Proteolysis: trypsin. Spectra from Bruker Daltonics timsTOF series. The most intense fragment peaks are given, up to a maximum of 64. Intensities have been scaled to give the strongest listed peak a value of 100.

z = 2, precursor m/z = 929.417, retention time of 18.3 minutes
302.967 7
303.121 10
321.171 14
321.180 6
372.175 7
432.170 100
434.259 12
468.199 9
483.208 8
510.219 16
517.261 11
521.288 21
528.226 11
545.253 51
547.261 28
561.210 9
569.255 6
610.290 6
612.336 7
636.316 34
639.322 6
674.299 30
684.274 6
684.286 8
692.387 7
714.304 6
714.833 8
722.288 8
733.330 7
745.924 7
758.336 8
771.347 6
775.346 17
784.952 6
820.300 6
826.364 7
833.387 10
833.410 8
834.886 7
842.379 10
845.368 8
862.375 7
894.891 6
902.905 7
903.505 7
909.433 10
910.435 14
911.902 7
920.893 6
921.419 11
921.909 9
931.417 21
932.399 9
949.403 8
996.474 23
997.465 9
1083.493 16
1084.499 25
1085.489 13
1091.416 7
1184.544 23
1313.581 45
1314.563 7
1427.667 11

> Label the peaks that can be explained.
321.180 (y3 +SSK); 434.259 (y4 +L); 521.288 (y5 +S); 636.316 (y6 +D); 909.433 (y8 +C[+57.0215]L); 996.474 (y9 +S); 1083.493 (y10 +S); 1184.544 (y11 +T); 1313.581 (y12 +E); 842.379 (y15++ +QEI); 432.170 (b4); 545.253 (b5 +I); 674.299 (b6 +E); 775.346 (b7 +T); 862.375 (b8 +S); 949.403 (b9 +S); 833.387 (y15-H2O++); 528.226 (b5-NH3); 1091.416 (b10-H2O); 517.261 (a5); 920.893 (precursor-NH3++); 372.175 (int EIE)

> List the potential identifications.
1. SSQEIETSSC[+57.0215]LDSLSSK (firm)